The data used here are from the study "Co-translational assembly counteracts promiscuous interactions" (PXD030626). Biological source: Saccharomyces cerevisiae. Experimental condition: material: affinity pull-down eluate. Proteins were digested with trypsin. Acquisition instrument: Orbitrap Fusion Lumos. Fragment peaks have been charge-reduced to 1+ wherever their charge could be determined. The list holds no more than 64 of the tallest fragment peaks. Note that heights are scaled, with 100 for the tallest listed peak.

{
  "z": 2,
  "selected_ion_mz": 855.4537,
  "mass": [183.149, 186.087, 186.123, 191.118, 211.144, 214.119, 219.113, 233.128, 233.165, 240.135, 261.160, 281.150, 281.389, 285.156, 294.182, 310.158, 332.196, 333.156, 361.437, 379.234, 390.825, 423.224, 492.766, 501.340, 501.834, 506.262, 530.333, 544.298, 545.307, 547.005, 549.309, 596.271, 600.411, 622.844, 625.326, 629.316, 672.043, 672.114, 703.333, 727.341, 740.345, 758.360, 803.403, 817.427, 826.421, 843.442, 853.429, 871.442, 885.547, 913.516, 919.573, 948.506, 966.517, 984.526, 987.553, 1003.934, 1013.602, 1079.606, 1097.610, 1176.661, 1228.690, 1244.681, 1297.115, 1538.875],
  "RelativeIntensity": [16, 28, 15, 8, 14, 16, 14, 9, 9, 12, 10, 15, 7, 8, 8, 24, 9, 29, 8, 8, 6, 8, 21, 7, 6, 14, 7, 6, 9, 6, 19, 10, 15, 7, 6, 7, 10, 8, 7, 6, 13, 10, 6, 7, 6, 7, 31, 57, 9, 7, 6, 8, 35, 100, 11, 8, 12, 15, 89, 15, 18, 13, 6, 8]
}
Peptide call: EPLTTTDLILFANVY - 90%
PTMs: none; Cleavages seen: 6 of 14; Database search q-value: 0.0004; Organism: Saccharomyces cerevisiae; Measured neutral mass: 1708.893 Da; Residues whose order the peaks leave open: E1-D7, A12-N13, V14-Y15
Identified fragments:
- internal-PL-CO, 183.149
- internal-AN, 186.087
- internal-NV-CO, 186.123
- internal-FA-CO, 191.118
- internal-PL, 211.144
- internal-NV, 214.119
- internal-FA, 219.113
- internal-LF-CO, 233.165
- internal-LF, 261.160
- y2, 281.150
- internal-ANV, 285.156
- internal-LFA, 332.196
- internal-FAN, 333.156
- b4-H2O, 423.224
- y5-NH3, 596.271
- b6-H2O, 625.326
- internal-PLTTTD, 629.316
- b7-H2O, 740.345
- b7, 758.360
- a8, 843.442
- b8-H2O, 853.429
- b8, 871.442
- b9-H2O, 966.517
- b9, 984.526
- b10-H2O, 1079.606
- b10, 1097.610
- b11, 1244.681